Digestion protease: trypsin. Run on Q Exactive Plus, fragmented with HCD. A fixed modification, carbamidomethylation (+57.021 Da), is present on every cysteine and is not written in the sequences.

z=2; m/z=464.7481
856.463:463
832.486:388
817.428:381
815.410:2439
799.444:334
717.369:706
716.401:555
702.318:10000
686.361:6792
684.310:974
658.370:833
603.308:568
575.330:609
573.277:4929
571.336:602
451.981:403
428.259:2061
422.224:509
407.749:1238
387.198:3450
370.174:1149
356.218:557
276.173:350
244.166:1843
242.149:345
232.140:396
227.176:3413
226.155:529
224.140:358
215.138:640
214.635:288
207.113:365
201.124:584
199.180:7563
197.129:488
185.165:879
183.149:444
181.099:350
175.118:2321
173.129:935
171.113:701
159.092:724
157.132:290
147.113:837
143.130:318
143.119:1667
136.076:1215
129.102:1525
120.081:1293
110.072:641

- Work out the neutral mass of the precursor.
  927.482 Da [(m/z − 1.00728) × 2].

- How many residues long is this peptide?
  Residues: 7.

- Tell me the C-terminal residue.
  That is arginine (R).

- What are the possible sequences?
  LLEWPDR
Posterior probability: 0.98

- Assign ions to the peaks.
  imm(W) at 159.092, y1 at 175.118, a2 at 199.180, b2 at 227.176, b3 at 356.218, y3-NH3 at 370.174, y3 at 387.198, y4 at 573.277, y5-H2O at 684.310, y5 at 702.318, y6 at 815.410

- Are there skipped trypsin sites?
  Count: 0.

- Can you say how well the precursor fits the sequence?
  The expected m/z is 464.7480, making the error +0.2 ppm.

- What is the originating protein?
  Protein FAM193B (FAM193B, Q96PV7), residues 536 to 542.